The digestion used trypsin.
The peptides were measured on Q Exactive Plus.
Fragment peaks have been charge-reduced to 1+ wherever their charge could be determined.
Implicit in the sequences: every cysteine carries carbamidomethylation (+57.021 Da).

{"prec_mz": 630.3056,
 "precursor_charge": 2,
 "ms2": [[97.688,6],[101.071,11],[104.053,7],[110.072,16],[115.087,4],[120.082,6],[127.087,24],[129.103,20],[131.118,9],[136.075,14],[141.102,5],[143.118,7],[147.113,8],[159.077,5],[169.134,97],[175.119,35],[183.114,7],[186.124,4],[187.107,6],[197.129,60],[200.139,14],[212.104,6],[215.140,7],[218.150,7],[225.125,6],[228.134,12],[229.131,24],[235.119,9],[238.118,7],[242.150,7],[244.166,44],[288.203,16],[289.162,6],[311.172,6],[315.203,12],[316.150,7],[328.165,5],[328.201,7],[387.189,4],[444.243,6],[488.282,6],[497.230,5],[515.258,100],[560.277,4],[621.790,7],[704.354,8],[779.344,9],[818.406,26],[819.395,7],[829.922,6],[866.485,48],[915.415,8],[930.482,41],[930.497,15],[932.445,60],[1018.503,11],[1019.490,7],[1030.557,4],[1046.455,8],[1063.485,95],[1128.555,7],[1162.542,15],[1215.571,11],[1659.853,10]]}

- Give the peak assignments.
  y1 (175.12), y2 (288.20), y4 (488.28), y6 (704.35), y8 (818.41), y9 (932.45), y10 (1063.49), y11 (1162.54), b2 (197.13), b3 (328.17), y9-NH3 (915.42), y10-NH3 (1046.46), a2 (169.13), prec-NH3(2+) (621.79), immonium M (104.05)

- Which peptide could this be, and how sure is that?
  PVMNGGSEAELR (0.99)

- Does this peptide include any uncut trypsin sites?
  None were missed.